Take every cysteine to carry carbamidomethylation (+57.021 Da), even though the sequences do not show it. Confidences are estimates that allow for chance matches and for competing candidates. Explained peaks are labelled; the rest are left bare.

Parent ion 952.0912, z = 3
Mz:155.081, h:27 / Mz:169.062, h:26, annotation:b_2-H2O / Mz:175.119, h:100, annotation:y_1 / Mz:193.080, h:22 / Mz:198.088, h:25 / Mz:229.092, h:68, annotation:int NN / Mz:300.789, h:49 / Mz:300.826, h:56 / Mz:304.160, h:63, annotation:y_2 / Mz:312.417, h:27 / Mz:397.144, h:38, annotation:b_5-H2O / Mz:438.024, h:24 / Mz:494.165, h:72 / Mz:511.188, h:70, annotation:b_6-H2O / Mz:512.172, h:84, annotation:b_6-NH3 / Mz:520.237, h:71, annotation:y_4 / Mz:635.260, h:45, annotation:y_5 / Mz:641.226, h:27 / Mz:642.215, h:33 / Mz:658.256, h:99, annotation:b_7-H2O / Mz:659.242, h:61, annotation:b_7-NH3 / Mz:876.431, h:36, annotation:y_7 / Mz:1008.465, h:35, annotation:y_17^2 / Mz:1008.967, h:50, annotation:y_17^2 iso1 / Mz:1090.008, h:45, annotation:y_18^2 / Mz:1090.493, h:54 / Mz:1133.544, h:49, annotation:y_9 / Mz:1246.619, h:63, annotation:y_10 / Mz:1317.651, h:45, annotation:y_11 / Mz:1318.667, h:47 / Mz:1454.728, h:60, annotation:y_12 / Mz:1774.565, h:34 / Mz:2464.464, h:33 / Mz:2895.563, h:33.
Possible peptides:
  EGGGNNFYGEEM[Oxidation]VHALEQLKDSEER, 0.90
Chemical formula: C119H180N34O46S; Error: +0.2 ppm; Intensity explained: 66%; Bond coverage: 11 of 24; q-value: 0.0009; Taxon: Rattus norvegicus; Precursor neutral mass: 2853.252 Da; Order not shown by the fragments: E1-F7, G9-V13, E17-Q18, L19-K20, S22-E23

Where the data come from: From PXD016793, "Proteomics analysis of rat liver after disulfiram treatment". Species of origin: Rattus norvegicus. Recorded for this sample: strain: Sprague-Dawley; material: liver; treatment: disulfiram; dose: 100 mg/kg body weight; medium: standard diet; time: 12 weeks. Protease used: trypsin. Acquisition: HCD on Q Exactive.